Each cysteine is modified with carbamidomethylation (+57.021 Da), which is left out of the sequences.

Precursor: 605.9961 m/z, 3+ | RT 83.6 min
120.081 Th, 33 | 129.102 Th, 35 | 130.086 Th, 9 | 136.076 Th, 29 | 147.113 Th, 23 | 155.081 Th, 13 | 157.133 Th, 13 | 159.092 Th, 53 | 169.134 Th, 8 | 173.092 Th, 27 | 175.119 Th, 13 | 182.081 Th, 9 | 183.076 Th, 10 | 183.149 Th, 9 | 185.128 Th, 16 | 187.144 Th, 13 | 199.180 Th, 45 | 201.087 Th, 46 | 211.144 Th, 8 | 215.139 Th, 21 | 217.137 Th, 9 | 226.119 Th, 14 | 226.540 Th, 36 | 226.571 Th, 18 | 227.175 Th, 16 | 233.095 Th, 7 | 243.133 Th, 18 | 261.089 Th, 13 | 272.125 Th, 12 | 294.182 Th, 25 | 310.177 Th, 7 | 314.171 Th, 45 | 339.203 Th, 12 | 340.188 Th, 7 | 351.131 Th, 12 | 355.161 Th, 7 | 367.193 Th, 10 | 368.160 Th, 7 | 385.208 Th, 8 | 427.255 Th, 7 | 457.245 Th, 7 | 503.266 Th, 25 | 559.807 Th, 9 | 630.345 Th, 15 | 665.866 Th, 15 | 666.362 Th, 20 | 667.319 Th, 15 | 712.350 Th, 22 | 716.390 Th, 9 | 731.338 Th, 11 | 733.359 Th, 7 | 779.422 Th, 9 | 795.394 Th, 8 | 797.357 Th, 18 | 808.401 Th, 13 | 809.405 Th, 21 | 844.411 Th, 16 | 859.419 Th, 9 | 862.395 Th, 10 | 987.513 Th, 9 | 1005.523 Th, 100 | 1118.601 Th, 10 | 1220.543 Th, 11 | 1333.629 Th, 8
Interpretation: EAALAELLPLQ(deam)KEDFK, moderate, 65%; alternatively anything else, very low, 35%
Annotated peaks: 120.08 = immonium F | 129.10 = y1-H2O | 130.09 = y1-NH3 | 147.11 = y1 | 173.09 = a2 | 183.08 = b2-H2O | 201.09 = b2 | 272.13 = b3 | 294.18 = y2 | 314.17 = int. LAE | 340.19 = int. PLQ(deam) | 367.19 = b4-H2O | 385.21 = b4 | 427.26 = int. LAEL | 503.27 = y8(2+) | 559.81 = y9(2+) | 712.35 = int. PLQ(deam)KED | 716.39 = y12(2+) | 795.39 = y6 | 987.51 = y8-H2O | 1005.52 = y8 | 1118.60 = y9

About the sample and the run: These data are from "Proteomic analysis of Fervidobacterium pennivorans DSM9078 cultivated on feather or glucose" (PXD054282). The sample under study is from Fervidobacterium pennivorans DSM 9078. The sample: strain: DSM 9078; genome: CP003260. Proteolysis was carried out with trypsin. Spectrometer: Orbitrap Exploris 480.